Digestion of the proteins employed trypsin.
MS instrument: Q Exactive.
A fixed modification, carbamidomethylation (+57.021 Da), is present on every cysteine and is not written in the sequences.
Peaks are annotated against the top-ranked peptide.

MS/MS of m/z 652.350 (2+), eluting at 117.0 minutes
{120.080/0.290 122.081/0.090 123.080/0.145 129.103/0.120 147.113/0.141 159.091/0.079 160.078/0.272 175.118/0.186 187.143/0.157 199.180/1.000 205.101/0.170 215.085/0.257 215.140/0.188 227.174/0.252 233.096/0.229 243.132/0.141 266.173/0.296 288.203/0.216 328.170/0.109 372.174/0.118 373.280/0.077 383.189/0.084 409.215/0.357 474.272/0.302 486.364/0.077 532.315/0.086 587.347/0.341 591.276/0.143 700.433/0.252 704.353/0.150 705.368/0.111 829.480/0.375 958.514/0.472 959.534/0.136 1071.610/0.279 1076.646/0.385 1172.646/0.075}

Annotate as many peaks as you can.
175.118 [y1], 288.203 [y2], 474.272 [y4], 587.347 [y5], 700.433 [y6], 829.480 [y7], 958.514 [y8], 1071.610 [y9], 1172.646 [y10], 233.096 [b2], 215.085 [b2-H2O], 328.170 [b3-H2O], 205.101 [a2], 187.143 [int. TL-CO], 199.180 [int. LL-CO], 215.140 [int. TL], 227.174 [int. LL], 243.132 [int. LE], 372.174 [int. LEE]

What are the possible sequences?
MTLEELLGEIR (almost certain)

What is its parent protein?
Zinc finger CCCH-type antiviral protein 1 (Zc3hav1, Q8K3Y6), residues 21 to 31; the same sequence is also encoded elsewhere (other genes: 1).

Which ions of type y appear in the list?
y1, y2, y4, y5, y6, y7, y8, y9 and y10.

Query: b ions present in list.
b2.

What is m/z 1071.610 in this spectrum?
m/z 1071.610 is y9: the last 9 residues (LEELLGEIR), charge 1+.